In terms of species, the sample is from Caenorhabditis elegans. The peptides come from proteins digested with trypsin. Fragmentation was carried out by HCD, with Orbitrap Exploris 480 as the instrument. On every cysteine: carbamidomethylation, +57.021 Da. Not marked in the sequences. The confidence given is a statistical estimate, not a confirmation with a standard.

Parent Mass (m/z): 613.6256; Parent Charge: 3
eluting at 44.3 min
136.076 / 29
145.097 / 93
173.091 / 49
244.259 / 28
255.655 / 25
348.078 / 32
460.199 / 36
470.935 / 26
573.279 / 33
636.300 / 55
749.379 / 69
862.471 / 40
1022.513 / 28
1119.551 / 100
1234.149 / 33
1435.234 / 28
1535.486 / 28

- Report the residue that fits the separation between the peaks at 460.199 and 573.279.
  The residue matching the gap of 113.080 is leucine or isoleucine (L/I), residue mass 113.084.

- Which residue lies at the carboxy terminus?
  K, that is, lysine.

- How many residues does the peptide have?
  A total of 16 residues.

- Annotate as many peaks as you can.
  y5 636.300, y6 +L 749.379, y7 +L 862.471, y8 +C 1022.513, y9 +P 1119.551, b2 +TA 173.091, b5 +SAE 460.199, b6 +I 573.279, a2 145.097

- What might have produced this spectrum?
  TASAEIM[Oxidation]PCLLTCVEK
ID confidence: confident

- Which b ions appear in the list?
  b2, b5 and b6.

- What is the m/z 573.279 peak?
  m/z 573.279 is b6: the first 6 residues (TASAEI), charge 1+.

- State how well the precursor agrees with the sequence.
  Taking 613.6281 as the calculated m/z, the error equals -4.0 ppm.